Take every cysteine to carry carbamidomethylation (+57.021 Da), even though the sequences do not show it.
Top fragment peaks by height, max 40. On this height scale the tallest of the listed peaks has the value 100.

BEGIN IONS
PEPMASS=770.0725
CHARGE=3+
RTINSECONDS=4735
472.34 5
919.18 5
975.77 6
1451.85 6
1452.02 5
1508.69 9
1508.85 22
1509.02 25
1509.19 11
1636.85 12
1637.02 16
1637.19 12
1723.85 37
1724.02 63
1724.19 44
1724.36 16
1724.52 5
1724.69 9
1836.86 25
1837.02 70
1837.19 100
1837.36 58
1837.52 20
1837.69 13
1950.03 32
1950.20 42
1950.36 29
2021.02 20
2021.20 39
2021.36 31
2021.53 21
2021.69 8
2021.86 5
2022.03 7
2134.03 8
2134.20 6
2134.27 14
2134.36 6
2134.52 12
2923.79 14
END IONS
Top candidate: SSIAIISQGTVANFTESKPETK
P(correct): 90%
PTMs: none | Molecular formula: C100H166N26O36 | Error: -0.1 ppm | Intensity explained: 36% | Cleavages seen: 8 of 21 | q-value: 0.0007 | Protein match: Chromosome partition protein Smc (smc, A0AAE2EHZ2) | Precursor neutral mass: 2307.196 Da
Matched peaks: y17 = 1837.19; y16 = 1724.02; y18 = 1950.20; y19 = 2021.20; y14 = 1509.02; y15 = 1637.02; y20 = 2134.27; y13 = 1451.85; y18^2 = 975.77; b5 = 472.34; y17^2 = 919.18

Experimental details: The study covers Mycoplasmoides genitalium G37 and Mycoplasma mycoides subsp. capri str. GM12. Sample conditions: strain: JCVI-Syn3A; material: membrane-enriched cell fraction; genotype: synthetic minimal genome; medium: SP4 medium with 3 mg/mL maltose; time: stationary phase; extract: trypsin/Lys-C digest, C18 cleanup. Enzyme: trypsin. Instrument of acquisition: LTQ Orbitrap Velos Pro. Fragment m/z values are accurate only to about 0.5.